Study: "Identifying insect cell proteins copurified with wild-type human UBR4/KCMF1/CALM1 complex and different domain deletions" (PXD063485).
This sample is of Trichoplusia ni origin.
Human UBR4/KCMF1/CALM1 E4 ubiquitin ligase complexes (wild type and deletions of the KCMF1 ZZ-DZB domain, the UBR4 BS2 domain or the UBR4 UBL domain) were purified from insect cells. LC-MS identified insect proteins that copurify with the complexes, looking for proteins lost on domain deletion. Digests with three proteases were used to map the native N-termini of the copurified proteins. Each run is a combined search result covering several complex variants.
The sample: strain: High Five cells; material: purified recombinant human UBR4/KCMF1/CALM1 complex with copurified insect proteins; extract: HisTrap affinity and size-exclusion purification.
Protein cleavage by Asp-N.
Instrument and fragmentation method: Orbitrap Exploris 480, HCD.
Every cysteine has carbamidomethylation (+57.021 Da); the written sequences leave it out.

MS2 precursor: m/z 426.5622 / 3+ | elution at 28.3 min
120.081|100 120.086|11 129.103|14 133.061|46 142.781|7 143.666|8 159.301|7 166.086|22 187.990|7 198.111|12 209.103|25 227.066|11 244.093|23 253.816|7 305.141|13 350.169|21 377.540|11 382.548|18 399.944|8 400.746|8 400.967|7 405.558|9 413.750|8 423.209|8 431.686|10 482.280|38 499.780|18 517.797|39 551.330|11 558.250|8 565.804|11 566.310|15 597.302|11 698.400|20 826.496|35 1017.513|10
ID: DQAHKTRKFF (prob. 0.99)
PTMs: none; Theoretical neutral mass: 1276.6677 Da; Explained intensity: 50%; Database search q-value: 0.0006; Taxon: Trichoplusia ni; Precursor neutral mass: 1276.665 Da
Fragment ions: 166.086: y1, 698.400: y5, 826.496: y6, 413.750: y6++, 482.280: y7++, 517.797: y8++, 244.093: b2, 227.066: b2-NH3, 209.103: internal AH, 120.081: F immonium